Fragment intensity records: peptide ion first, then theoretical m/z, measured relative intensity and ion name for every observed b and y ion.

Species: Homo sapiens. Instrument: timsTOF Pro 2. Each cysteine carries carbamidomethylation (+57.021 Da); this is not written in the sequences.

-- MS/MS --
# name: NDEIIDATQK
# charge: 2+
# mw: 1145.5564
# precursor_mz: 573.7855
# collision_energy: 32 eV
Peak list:
230.077 / 68 = b2; 275.171 / 51 = y2
359.120 / 69 = b3; 447.256 / 73 = y4
472.204 / 48 = b4; 562.283 / 100 = y5
675.367 / 71 = y6; 700.315 / 51 = b6
771.352 / 23 = b7; 788.451 / 58 = y7
872.400 / 42 = b8; 917.494 / 40 = y8

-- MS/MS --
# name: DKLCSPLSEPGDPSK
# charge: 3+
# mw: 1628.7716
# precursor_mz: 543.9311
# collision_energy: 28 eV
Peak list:
351.168 / 65 = b6²⁺; 503.246 / 31 = y5
600.299 / 100 = y6; 604.276 / 46 = b5
729.341 / 16 = y7; 814.413 / 34 = b7
816.373 / 26 = y8

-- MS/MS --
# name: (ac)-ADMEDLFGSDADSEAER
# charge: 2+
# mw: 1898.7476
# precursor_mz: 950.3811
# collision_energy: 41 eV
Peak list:
375.199 / 92 = y3; 489.165 / 100 = b4
504.241 / 46 = y4; 591.273 / 91 = y5
604.192 / 55 = b5; 706.300 / 83 = y6
717.276 / 61 = b6; 777.337 / 71 = y7
864.344 / 69 = b7; 892.364 / 86 = y8
921.366 / 81 = b8; 979.396 / 92 = y9
1036.418 / 94 = y10; 1183.486 / 48 = y11

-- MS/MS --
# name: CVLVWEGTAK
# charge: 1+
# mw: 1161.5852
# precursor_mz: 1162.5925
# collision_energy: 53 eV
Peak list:
373.190 / 88 = b3; 376.219 / 100 = y4
505.262 / 75 = y5; 691.341 / 70 = y6
790.409 / 75 = y7; 903.493 / 73 = y8

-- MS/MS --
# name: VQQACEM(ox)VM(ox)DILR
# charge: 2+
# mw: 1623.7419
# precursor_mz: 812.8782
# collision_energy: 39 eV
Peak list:
228.134 / 71 = b2; 288.203 / 30 = y2
356.193 / 100 = b3; 427.230 / 33 = b4
516.314 / 48 = y4; 587.261 / 27 = b5
663.349 / 44 = y5; 716.303 / 17 = b6
762.418 / 59 = y6; 909.453 / 15 = y7
1038.496 / 50 = y8; 1198.526 / 12 = y9
1269.564 / 16 = y10; 1397.622 / 14 = y11

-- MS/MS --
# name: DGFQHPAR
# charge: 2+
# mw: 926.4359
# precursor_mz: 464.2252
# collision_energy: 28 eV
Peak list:
320.124 / 100 = b3; 343.209 / 58 = y3
480.268 / 65 = y4; 585.242 / 63 = b5
608.326 / 51 = y5

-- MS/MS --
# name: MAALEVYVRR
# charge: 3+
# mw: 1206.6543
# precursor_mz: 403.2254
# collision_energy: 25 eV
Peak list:
467.777 / 89 = y7²⁺; 503.296 / 78 = y8²⁺
516.249 / 71 = b5; 538.814 / 100 = y9²⁺
593.352 / 32 = y4; 821.463 / 42 = y6

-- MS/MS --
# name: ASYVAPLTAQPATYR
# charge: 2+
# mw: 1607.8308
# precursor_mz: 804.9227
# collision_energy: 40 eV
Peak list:
322.140 / 19 = b3; 338.182 / 4 = y2
421.208 / 66 = b4; 439.230 / 7 = y3
492.245 / 29 = b5; 510.267 / 8 = y4
589.298 / 6 = b6; 607.320 / 47 = y5
702.382 / 4 = b7; 735.378 / 11 = y6
803.430 / 6 = b8; 806.416 / 21 = y7
874.467 / 4 = b9; 907.463 / 12 = y8
1002.525 / 6 = b10; 1020.547 / 6 = y9
1099.578 / 4 = b11; 1117.600 / 100 = y10
1170.615 / 3 = b12; 1188.637 / 15 = y11
1287.706 / 5 = y12

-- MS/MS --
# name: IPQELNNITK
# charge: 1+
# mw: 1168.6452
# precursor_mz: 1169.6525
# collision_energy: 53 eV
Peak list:
468.245 / 76 = b4; 475.287 / 74 = y4
589.330 / 55 = y5; 695.372 / 74 = b6
702.414 / 69 = y6; 809.415 / 100 = b7
922.499 / 80 = b8; 959.516 / 67 = y8
1023.547 / 97 = b9; 1056.568 / 70 = y9

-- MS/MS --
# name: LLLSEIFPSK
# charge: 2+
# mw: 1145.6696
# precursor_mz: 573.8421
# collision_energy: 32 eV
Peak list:
331.198 / 97 = y3; 478.266 / 95 = y4
720.393 / 100 = y6; 807.425 / 95 = y7
920.509 / 77 = y8; 1033.593 / 76 = y9

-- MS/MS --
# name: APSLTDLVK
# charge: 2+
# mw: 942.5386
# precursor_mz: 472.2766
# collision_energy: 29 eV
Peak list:
246.181 / 28 = y2; 359.265 / 29 = y3
369.213 / 31 = b4; 470.261 / 32 = b5
474.292 / 53 = y4; 575.340 / 74 = y5
585.288 / 43 = b6; 688.424 / 49 = y6
698.372 / 33 = b7; 775.456 / 100 = y7
797.440 / 21 = b8; 872.509 / 38 = y8